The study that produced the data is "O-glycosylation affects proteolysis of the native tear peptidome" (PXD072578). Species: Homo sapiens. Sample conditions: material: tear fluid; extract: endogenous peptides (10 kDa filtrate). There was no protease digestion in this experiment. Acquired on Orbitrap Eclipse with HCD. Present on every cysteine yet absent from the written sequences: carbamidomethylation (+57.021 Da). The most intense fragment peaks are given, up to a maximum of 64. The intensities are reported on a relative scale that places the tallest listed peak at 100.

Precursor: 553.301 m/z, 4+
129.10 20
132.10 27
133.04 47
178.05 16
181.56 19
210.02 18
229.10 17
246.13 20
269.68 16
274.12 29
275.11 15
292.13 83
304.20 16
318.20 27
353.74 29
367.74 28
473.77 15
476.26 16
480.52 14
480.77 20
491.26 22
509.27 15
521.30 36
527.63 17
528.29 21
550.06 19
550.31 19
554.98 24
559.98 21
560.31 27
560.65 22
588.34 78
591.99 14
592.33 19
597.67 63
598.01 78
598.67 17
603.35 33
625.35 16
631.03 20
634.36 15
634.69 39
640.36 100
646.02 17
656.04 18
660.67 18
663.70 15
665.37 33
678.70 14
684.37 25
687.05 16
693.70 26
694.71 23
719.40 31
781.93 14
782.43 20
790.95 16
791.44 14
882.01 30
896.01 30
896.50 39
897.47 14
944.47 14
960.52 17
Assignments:
| m/z | ion |
|---|---|
| 132.10 | y(1)+ +I |
| 292.13 | y(2)+ +C |
| 694.71 | y(18)+++ |
| 269.68 | b(5)++ |
| 318.20 | b(6)++ +P |
| 367.74 | b(7)++ +V |
| 491.26 | b(9)++ +SC |
| 790.95 | b(14)++ |
| 527.63 | b(14)+++ |
| 559.98 | b(15)+++ +P |
| 896.01 | b(16)++ +I |
| 597.67 | b(16)+++ |
| 640.36 | b(17)+++ +Q |
| 693.70 | b(18)+++ +C |
| 274.12 | y(2)-H2O+ |
| 603.35 | b(11)-NH3++ |
| 781.93 | b(14)-H2O++ |
| 782.43 | b(14)-NH3++ |
| 133.04 | Imm-C(cam) |
| 560.31 | b(15)+++ 13C |
| 598.01 | b(16)+++ 13C |
| 896.50 | b(16)++ 13C |
ID: KVRGPPVSCIKRDSPIQCI
Certainty: firm, 99%
Close rivals: nothing close
Modifications: only the fixed ones
Chemical formula: C94H164N30O27S2
Calculated monoisotopic mass: 2209.1824 Da
Intensity explained: 47%
Bonds covered: 10 of 18
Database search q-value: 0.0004
From protein: Lactotransferrin (LTF, P02788)
Location: 47-65
Organism: Homo sapiens
Neutral mass: 2209.175 Da